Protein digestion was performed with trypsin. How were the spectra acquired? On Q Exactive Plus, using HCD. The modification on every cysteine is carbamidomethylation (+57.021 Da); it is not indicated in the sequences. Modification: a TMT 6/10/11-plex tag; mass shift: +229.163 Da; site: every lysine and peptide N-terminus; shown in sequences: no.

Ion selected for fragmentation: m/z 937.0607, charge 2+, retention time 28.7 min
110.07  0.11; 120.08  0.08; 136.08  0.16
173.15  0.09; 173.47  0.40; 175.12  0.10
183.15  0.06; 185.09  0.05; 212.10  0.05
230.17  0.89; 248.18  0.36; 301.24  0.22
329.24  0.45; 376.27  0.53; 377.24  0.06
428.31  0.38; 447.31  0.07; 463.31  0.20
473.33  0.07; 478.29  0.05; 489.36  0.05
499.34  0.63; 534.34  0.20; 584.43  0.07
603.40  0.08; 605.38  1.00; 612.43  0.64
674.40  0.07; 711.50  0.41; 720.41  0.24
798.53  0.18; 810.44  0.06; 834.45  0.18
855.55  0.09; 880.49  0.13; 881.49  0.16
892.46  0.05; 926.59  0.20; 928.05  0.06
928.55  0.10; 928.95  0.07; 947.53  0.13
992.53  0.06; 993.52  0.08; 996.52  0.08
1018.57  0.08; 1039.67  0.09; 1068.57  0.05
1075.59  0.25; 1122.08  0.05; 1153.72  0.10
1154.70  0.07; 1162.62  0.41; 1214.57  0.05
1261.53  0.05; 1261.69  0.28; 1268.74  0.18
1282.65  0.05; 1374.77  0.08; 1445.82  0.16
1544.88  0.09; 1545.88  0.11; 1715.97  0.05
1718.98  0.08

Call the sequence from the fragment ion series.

Neutral precursor mass: 1872.107 Da, from m/z 937.0607 at charge 2+.

In the y series, reading runs from the C-terminus and begins at water plus a proton (19.018):
y1 376.27: +357.25 = K(+229.16)
y2 463.31: +87.04 = S
y3 534.34: +71.03 = A
y4 605.38: +71.04 = A
y5 720.41: +115.03 = maybe D
y6 834.45: +114.04 = N
y7 947.53: +113.08 = L/I
y8 1018.57: +71.04 = A
y9 1075.59: +57.02 = G
y10 1162.62: +87.03 = S
y11 1261.69: +99.07 = V
y12 1374.77: +113.08 = L/I
y13 1445.82: +71.05 = A
y14 1544.88: +99.06 = V
What is left from the last y ion to MH+: 328.23 = V with the terminal +229.16

b-ion ladder, read starting at the N-terminus, from a single proton (1.007):
b1 329.24: +328.23 = V with the terminal +229.16
b2 428.31: +99.07 = V
b3 499.34: +71.03 = A
b4 612.43: +113.09 = L/I
b5 711.50: +99.07 = V
b6 798.53: +87.03 = S
b7 855.55: +57.02 = G
b8 926.59: +71.04 = A
b9 1039.67: +113.08 = L/I
b10 1153.72: +114.05 = N
b11 1268.74: +115.02 = maybe D

These singly charged ions give only part of the sequence: VVALVSGALN{115.02}AASK. I and L are not distinguished.

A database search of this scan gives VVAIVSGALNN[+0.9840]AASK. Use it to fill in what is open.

Gap 115.02 -> N[+0.9840] (115.027)
The peptide's calculated mass is 1872.109 Da.

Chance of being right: 99%
What each peak is: cleaved tag at 230.17, a(1) at 301.24, b(1) at 329.24, y(1) at 376.27, b(2) at 428.31, y(2) at 463.31, b(3) at 499.34, y(3) at 534.34, a(4) at 584.43, y(4) at 605.38, b(4) at 612.43, b(5) at 711.50, y(5) at 720.41, b(6) at 798.53, y(6) at 834.45, b(7) at 855.55, b(8) at 926.59, parent-H2O 2+ at 928.05, parent-NH3 2+ at 928.55, y(7) at 947.53, y(8) at 1018.57, b(9) at 1039.67, y(9) at 1075.59, b(10) at 1153.72, y(10) at 1162.62, y(11) at 1261.69, b(11) at 1268.74, y(12) at 1374.77, y(13) at 1445.82, y(14) at 1544.88, y(14) M+1 at 1545.88